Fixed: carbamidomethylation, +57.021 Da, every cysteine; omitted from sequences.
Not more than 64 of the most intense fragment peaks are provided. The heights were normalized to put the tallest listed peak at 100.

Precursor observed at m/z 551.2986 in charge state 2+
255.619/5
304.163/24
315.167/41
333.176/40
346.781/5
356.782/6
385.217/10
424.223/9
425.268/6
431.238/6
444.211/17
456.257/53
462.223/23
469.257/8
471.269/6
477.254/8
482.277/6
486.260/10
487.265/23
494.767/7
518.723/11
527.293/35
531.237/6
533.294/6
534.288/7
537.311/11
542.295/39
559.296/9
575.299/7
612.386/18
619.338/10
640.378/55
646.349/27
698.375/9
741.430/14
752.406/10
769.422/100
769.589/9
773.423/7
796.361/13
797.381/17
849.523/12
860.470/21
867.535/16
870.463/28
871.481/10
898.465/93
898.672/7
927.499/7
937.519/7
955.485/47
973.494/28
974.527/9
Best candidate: RLADAIEEGK (99%)
PTMs: none
Monoisotopic mass: 1100.5826 Da
Matched intensity: 64%
Cleavages seen: 6 of 9
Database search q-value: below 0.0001
Species: Myxococcus xanthus
Residues whose order the peaks leave open: R1-D4
Fragment ions:
255.619/5 "?"
304.163/24 "?"
315.167/41 "y3-H2O"
333.176/40 "y3"
346.781/5 "?"
356.782/6 "?"
385.217/10 "b7++"
424.223/9 "?"
425.268/6 "?"
431.238/6 "?"
444.211/17 "y4-H2O"
456.257/53 "b4"
462.223/23 "y4"
469.257/8 "?"
471.269/6 "?"
477.254/8 "?"
482.277/6 "?"
486.260/10 "?"
487.265/23 "?"
494.767/7 "?"
518.723/11 "?"
527.293/35 "b5"
531.237/6 "?"
533.294/6 "?"
534.288/7 "?"
537.311/11 "?"
542.295/39 "parent-H2O++"
559.296/9 "?"
575.299/7 "y5"
612.386/18 "a6"
619.338/10 "?"
640.378/55 "b6"
646.349/27 "y6"
698.375/9 "?"
741.430/14 "a7"
752.406/10 "?"
769.422/100 "b7"
769.589/9 "?"
773.423/7 "?"
796.361/13 "?"
797.381/17 "?"
849.523/12 "?"
860.470/21 "?"
867.535/16 "?"
870.463/28 "a8"
871.481/10 "?"
898.465/93 "b8"
898.672/7 "?"
927.499/7 "?"
937.519/7 "?"
955.485/47 "b9"
973.494/28 "?"
974.527/9 "?"

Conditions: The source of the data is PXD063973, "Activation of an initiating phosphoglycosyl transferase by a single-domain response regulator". Taxon: Myxococcus xanthus DK 1622. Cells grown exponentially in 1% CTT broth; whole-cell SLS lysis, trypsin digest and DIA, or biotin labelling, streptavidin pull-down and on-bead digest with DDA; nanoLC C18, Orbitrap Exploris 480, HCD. Sample details: strain: DK1622 background; material: cells. The protease here was trypsin. Instrument = Orbitrap Exploris 480; fragmentation = HCD.